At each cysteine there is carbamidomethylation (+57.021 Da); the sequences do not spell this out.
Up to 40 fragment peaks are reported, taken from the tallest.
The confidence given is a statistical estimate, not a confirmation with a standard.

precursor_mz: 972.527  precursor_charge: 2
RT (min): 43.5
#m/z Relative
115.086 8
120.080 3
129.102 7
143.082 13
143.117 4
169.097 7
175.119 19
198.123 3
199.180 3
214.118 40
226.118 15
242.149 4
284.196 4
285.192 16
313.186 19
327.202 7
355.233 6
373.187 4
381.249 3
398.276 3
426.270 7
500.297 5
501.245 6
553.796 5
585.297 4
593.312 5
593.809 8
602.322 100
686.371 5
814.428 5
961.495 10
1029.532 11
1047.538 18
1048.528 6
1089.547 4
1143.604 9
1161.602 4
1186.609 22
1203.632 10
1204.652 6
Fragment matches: 175.119 is y_1, 553.796 is y_8++, 1203.632 is y_9, 602.322 is y_9++, 143.082 is b_2, 214.118 is b_3, 313.186 is b_4, 426.270 is b_5, 500.297 is y_4-NH3, 686.371 is y_5-NH3, 814.428 is y_6-NH3, 961.495 is y_7-NH3, 1186.609 is y_9-NH3, 593.312 is y_9-H2O++, 593.809 is y_9-NH3++, 115.086 is a_2, 285.192 is a_4, 398.276 is a_5, 198.123 is internal PQ-CO, 226.118 is internal PQ, 242.149 is internal AAV, 284.196 is internal AVL, 355.233 is internal AAVL, 373.187 is internal PQF, 501.245 is internal PQFQ, 120.080 is immonium F
ID: AAAVLLSDPQFQWSVRR (probable)
Formula: C88H138N26O24 | Explained intensity: 79% | Precursor neutral mass: 1943.039 Da

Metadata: Sample details: run type: standard. Frag. method: HCD. Sample: chemically synthesised peptides.